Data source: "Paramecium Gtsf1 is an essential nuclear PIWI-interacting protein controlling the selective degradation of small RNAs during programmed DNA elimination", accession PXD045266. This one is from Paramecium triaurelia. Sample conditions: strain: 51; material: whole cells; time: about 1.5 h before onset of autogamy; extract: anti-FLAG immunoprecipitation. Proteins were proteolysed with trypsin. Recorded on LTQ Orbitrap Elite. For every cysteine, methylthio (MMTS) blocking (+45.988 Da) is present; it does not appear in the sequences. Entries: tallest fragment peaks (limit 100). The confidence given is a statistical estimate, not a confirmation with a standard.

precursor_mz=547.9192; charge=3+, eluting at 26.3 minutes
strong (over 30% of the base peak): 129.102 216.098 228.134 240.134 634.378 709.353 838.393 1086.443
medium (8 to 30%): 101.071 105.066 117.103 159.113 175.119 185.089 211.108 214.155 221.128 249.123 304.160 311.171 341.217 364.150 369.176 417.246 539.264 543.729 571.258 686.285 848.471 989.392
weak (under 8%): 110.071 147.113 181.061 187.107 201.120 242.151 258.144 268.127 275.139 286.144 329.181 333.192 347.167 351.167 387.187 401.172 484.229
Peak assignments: {"175.119": "y1 +R", "347.167": "y3 +GD", "484.229": "y4 +H", "571.258": "y5 +S", "686.285": "y6 +N[+0.9840]", "989.392": "y9 +STD", "1086.443": "y10 +P", "543.729": "y10^2", "228.134": "b2 +VQ", "341.217": "b3 +I", "211.108": "b2-NH3", "311.171": "QIS-H2O internal", "329.181": "QIS internal", "101.071": "imm. Q", "110.071": "imm. H"}
Candidates, best first:
1. VQISQPSTDN[+0.9840]SHGDR, probability 99%
PTMs: deamidation on N10
Theoretical neutral mass: 1640.7390 Da
Precursor error: -2.0 ppm
Neutral mass: 1640.736 Da
Residues the ladder does not order: V1-Q2, S4-Q5, S7-D9, G13-D14